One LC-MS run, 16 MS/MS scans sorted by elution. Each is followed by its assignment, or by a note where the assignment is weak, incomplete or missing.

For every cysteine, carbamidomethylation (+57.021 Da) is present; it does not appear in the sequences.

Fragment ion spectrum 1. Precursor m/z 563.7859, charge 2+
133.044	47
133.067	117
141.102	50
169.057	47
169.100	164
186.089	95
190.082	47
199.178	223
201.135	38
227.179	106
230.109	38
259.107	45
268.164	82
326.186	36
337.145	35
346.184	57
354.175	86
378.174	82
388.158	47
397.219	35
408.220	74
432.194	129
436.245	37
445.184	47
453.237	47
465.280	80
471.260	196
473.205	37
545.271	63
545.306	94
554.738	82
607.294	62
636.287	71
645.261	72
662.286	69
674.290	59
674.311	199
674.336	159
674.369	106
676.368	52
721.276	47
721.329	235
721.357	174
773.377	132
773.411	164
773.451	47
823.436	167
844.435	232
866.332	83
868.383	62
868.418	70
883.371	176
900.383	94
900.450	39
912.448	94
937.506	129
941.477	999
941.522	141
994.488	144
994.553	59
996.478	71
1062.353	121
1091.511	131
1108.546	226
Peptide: ANPAVEICPR
Conf.: fairly high, 95%
Calculated mass: 1125.5601 Da
Error: -2.5 ppm
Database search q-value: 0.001
Peaks accounted for:
941.48,y8
844.44,y7
773.41,y6
674.34,y5
432.19,y3
186.09,b2
354.18,b4
268.16,int PAV
453.24,b5
133.04,imm(C(cam))
337.15,b4-NH3

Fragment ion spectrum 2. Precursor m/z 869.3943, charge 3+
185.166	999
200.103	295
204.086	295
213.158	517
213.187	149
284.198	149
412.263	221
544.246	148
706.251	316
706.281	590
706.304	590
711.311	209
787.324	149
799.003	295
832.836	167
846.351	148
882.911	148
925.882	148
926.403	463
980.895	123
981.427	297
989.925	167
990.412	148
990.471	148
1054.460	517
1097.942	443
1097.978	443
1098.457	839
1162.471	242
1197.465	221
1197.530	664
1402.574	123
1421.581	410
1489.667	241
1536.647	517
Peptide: VIAQSEQSVQDAGSYSHIPNCCR
Conf.: fairly high, 90%
Calculated mass: 2605.1649 Da
Error: -1.5 ppm
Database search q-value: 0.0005
Peaks accounted for:
185.17,a2
1197.53,y21++
706.28,y5
213.16,b2
1054.46,y18++
1536.65,y13
1097.98,y19++
1421.58,y12
981.43,y17-NH3++
200.10,int AQ
412.26,b4
711.31,y12++
832.84,y14++
989.93,y17++
284.20,b3
925.88,y16++
990.47,b19-H2O++

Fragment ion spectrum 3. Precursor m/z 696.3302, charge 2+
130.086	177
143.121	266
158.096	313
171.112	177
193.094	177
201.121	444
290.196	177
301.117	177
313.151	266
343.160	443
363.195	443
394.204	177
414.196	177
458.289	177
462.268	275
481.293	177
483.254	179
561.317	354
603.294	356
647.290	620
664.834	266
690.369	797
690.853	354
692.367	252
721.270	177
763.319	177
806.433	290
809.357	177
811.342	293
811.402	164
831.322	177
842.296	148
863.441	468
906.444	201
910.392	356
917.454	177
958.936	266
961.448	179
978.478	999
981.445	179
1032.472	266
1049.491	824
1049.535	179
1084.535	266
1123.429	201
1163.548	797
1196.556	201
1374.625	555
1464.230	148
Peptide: DLNADGNMVVSTR
Conf.: high, 99%
Calculated mass: 1390.6511 Da
Error: -3.8 ppm
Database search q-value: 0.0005
Peaks accounted for:
978.48,y9
1049.49,y10
1163.55,y11
863.44,y8
201.12,a2
343.16,b3
363.20,y3
158.10,y1-NH3
806.43,y7
462.27,y4
1032.47,y10-NH3
692.37,y6
961.45,y9-NH3
414.20,b4
831.32,b8

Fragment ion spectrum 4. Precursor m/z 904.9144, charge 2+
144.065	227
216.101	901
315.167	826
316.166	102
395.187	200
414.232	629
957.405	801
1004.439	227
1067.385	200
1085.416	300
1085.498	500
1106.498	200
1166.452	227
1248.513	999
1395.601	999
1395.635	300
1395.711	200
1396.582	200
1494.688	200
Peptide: SQVVFYQTNM(+15.99)SETMK
Conf.: low, 50%
Other possibilities: SQVVFYQTNMSETM(+15.99)K (very low, 35%)
The peaks do not settle the modification site.
Peaks accounted for (top candidate):
1248.51,y10
1395.60,y11
216.10,b2
315.17,b3
957.41,y8
414.23,b4
1494.69,y12

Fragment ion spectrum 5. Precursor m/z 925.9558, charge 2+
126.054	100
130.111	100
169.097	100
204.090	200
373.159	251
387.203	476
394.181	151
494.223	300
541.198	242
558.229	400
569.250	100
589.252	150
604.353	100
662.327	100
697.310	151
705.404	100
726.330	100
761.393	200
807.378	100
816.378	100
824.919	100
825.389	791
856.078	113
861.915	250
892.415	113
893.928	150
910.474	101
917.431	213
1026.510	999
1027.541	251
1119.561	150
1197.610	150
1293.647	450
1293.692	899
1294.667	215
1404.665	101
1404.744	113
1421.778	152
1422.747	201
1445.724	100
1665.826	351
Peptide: AGGPM(+15.99)QPAVPLNLSDPDR
Conf.: fairly high, 90%
Calculated mass: 1849.8992 Da
Error: -1.2 ppm
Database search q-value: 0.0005
Peaks accounted for:
1026.51,y9
1293.69,y12
825.39,b9
387.20,y3
558.23,b6
1665.83,y15
861.92,y16++
541.20,b6-NH3
917.43,p-NH3++
761.39,b9-CH4SO
589.25,y5
816.38,y7
169.10,int PA
662.33,b8-CH4SO
726.33,b8
807.38,b9-H2O
824.92,y15-NH3++

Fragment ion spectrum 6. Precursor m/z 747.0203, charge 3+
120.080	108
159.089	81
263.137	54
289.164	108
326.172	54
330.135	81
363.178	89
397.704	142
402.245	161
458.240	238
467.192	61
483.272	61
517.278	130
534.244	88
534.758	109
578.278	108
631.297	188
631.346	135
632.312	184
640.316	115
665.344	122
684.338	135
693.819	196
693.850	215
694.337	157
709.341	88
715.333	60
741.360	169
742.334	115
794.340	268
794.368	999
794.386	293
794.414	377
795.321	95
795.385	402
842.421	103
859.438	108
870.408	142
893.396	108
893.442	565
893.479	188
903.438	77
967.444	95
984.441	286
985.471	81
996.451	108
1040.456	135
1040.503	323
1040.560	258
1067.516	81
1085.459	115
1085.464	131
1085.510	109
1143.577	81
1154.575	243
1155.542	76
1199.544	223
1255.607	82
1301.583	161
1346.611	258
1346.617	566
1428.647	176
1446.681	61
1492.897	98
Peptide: KTNNPEWNTNFVYNDINR
Conf.: high, 99%
Calculated mass: 2238.0454 Da
Error: -2.8 ppm
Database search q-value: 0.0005
Peaks accounted for:
893.44,y7
1040.50,y8
794.39,y6
984.44,b8
1346.61,b11
1154.58,y9
458.24,b4
1199.54,b10
1428.65,b12-NH3
741.36,p-NH3+++
402.25,y3
870.41,b7
684.34,b6
517.28,y4
1085.51,b9
120.08,imm(F)
289.16,y2
996.45,y16-H2O++
842.42,a7
967.44,b8-NH3
534.24,b9-H2O++
1255.61,y10

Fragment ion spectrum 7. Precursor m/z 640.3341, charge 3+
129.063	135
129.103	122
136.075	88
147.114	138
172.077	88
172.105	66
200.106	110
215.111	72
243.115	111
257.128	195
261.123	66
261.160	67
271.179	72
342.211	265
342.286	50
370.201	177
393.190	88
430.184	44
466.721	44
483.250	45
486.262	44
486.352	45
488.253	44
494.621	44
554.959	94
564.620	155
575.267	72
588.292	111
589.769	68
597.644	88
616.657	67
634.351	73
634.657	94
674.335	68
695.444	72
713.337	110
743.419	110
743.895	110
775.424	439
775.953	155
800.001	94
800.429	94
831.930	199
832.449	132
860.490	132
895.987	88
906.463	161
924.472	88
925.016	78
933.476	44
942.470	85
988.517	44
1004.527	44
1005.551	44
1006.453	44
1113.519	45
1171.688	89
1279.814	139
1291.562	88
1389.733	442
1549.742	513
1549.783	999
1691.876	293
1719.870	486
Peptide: AGAGICSMGVM(+15.99)RPELIIK
Conf.: fairly high, 85%
Other possibilities: AGAGICSM(+15.99)GVMRPELIIK (very low, 5%)
The peaks do not settle the modification site.
Calculated mass: 1917.9838 Da
Error: -1.8 ppm
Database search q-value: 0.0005
Peaks accounted for (top candidate):
1549.78,y13
1719.87,y15
1389.73,y12
831.93,y14++
257.13,b4
147.11,y1
129.10,y1-H2O
200.11,b3
634.66,p-NH3+++
1171.69,y10
597.64,y16+++
895.99,y16++
924.47,y17++
695.44,y6-NH3
616.66,y17+++
172.11,a3

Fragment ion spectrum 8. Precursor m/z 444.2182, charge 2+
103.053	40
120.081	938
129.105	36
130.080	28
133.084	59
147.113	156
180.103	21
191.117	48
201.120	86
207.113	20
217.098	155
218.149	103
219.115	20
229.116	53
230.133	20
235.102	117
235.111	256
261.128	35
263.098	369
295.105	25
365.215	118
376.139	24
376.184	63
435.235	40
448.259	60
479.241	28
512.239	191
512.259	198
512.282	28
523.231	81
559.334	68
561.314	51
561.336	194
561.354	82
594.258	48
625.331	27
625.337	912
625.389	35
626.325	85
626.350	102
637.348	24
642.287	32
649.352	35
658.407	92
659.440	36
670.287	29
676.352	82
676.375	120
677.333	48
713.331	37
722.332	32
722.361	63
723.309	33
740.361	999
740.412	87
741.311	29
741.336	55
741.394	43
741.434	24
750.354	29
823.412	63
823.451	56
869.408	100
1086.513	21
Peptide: FDLM(+15.99)FAK
Conf.: high, 98%
Calculated mass: 886.4259 Da
Error: -4.5 ppm
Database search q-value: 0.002
Peaks accounted for:
740.36,y6
120.08,imm(F)
625.34,y5
263.10,b2
235.11,a2
512.26,y4
561.34,y5-CH4SO
147.11,y1
365.22,y3
218.15,y2
201.12,y2-NH3
523.23,b4
376.18,b3
722.36,y6-H2O
741.34,b6
229.12,int DL
713.33,a6
261.13,int LM(+15.99)
723.31,b6-H2O
670.29,b5

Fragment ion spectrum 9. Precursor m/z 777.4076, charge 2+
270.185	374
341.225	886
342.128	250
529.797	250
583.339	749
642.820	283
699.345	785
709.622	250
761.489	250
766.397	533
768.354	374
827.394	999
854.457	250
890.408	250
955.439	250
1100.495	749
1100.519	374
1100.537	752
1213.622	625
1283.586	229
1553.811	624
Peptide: GVIAICLEDGTLHR
Conf.: fairly high, 90%
Calculated mass: 1552.8032 Da
Error: -1.6 ppm
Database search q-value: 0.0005
Peaks accounted for:
827.39,y7
341.23,b4
583.34,y5
1213.62,y10
270.19,b3
1100.52,y9
642.82,y11++

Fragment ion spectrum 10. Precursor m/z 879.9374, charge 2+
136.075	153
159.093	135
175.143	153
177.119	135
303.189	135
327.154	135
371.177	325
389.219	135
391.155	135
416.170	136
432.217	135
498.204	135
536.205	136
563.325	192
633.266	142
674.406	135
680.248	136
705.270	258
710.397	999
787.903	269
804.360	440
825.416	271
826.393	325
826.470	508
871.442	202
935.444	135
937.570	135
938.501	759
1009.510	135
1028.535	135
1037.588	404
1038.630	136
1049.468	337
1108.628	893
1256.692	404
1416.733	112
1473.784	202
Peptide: ANTGCFAVIDFPYKR
Conf.: fairly high, 90%
Calculated mass: 1757.8559 Da
Error: +2.5 ppm
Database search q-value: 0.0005
Peaks accounted for:
710.40,y5
1108.63,y9
938.50,y7
1037.59,y8
1049.47,b10
825.42,y6
705.27,b7-NH3
563.33,y4
136.08,imm(Y)
389.22,int PYK

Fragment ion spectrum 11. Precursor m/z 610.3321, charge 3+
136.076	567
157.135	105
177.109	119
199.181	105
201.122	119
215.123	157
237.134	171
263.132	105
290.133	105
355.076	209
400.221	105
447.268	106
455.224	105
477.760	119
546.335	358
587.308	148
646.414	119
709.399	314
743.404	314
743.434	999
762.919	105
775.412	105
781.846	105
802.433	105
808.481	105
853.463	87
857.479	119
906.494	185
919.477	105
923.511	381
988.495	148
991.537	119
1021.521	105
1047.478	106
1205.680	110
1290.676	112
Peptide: HVPVIYVDYPGELSLK
Conf.: fairly high, 90%
Calculated mass: 1827.9771 Da
Error: -1.4 ppm
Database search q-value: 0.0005
Peaks accounted for:
743.43,y7
136.08,imm(Y)
923.51,b8
546.34,b5
709.40,b6
906.49,y8
237.13,b2
201.12,int LS
808.48,b7
1021.52,y9

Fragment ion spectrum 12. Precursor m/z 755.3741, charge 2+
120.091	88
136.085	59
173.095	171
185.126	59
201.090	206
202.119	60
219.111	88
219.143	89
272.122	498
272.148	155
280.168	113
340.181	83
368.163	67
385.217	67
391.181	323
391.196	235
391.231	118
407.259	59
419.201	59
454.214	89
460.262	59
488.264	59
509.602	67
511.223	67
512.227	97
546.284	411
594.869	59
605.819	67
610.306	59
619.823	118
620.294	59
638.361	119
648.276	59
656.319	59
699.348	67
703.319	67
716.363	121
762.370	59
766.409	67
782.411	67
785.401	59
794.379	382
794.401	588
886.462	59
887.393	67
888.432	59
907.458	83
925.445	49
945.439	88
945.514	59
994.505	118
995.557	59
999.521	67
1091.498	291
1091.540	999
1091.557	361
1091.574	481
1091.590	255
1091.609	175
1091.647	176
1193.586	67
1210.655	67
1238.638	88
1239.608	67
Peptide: AEAFPSLPSVGFCK
Conf.: high, 99%
Calculated mass: 1508.7334 Da
Error: +0.2 ppm
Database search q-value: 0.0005
Peaks accounted for:
272.12,b3
546.28,y10++
794.38,y7
1091.56,y10
391.20,int SVGF
201.09,b2
173.10,a2
716.36,b7
619.82,y11++
994.51,y9
454.21,y3
1238.64,y11
907.46,y8
511.22,y4
999.52,b10
610.31,y5

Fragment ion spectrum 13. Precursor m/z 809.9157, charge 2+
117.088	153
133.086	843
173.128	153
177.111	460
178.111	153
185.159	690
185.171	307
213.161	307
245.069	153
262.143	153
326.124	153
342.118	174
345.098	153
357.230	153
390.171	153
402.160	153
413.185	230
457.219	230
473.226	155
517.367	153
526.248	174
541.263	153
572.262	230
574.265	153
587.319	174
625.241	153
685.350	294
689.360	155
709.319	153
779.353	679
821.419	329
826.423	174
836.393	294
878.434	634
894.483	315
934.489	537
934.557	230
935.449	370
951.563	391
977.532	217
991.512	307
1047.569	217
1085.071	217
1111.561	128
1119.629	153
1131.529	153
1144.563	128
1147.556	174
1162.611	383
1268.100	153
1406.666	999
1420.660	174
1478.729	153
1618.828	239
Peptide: VIDEDILDMVSLEK
Conf.: fairly high, 90%
Calculated mass: 1617.8171 Da
Error: -0.2 ppm
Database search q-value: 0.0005
Peaks accounted for:
1406.67,y12
934.49,y8
1162.61,y10
821.42,y7
213.16,b2
685.35,b6
1618.83,p
572.26,b5
1047.57,y9
689.36,y6-NH3

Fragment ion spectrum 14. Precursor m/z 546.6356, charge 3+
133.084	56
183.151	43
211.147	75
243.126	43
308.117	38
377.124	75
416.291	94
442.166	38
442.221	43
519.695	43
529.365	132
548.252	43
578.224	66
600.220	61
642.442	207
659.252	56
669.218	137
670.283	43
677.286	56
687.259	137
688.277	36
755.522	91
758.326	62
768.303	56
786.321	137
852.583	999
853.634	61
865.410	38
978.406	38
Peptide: YFCESVPIILVGLK
Conf.: fairly high, 90%
Calculated mass: 1636.8899 Da
Error: -3.0 ppm
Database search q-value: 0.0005
Peaks accounted for:
852.58,y8
642.44,y6
786.32,b6
529.37,y5
416.29,y4
600.22,b4
768.30,b6-H2O

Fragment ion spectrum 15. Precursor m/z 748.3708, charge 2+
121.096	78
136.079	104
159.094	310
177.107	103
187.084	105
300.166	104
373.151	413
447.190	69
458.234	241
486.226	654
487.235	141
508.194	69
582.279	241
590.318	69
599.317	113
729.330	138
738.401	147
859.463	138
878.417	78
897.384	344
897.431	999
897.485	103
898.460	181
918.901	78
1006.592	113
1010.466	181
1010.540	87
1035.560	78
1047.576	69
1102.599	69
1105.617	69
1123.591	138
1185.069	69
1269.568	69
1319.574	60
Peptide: ADWIIPAFGACFK
Conf.: fairly high, 90%
Calculated mass: 1494.7330 Da
Error: -3.9 ppm
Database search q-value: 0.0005
Peaks accounted for:
897.43,y8
486.23,b4
373.15,b3
159.09,imm(W)
582.28,y5
729.33,y6
1123.59,y10
599.32,b5

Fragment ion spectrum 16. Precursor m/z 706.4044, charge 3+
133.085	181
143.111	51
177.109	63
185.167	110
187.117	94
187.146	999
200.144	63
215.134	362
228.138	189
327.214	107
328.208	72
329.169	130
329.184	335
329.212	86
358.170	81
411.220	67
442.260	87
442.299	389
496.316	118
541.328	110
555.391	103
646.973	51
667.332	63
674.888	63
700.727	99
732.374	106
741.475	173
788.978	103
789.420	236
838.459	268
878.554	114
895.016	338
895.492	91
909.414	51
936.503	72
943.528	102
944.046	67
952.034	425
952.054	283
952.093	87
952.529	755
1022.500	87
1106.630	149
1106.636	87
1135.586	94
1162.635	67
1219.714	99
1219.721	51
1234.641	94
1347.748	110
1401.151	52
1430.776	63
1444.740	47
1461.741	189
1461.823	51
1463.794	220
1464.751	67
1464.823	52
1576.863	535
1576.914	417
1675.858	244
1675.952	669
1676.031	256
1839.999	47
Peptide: TLNLVLDELDLHWIPVVK
Conf.: high, 99%
Calculated mass: 2116.1932 Da
Error: -0.9 ppm
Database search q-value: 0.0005
Peaks accounted for:
187.15,a2
952.53,y16++ iso1
1675.95,y14
1576.86,y13
952.03,y16++
442.30,y4
895.02,y15++
329.18,b3
838.46,b14++
1463.79,y12
741.48,y6
496.32,y8++
541.33,b5
555.39,y5
943.53,y16-NH3++
700.73,p-NH3+++
1106.64,y9
442.26,b4
936.50,b16++
674.89,y11++
1219.72,y10

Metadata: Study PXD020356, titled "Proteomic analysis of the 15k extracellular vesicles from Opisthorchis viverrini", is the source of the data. Species: Opisthorchis viverrini. The study characterises the proteome of the larger extracellular vesicles (microvesicles pelleting at 15,000 g) released by the liver fluke Opisthorchis viverrini. Vesicles were split into surface-exposed peptides, luminal cargo and membrane-associated proteins, and each fraction was analysed by LC-MS/MS. The sample: material: extracellular vesicles pelleting at 15,000 g (microvesicles); extract: EV cargo (luminal) proteins. The digesting enzyme was trypsin. Instrument: TripleTOF 6600.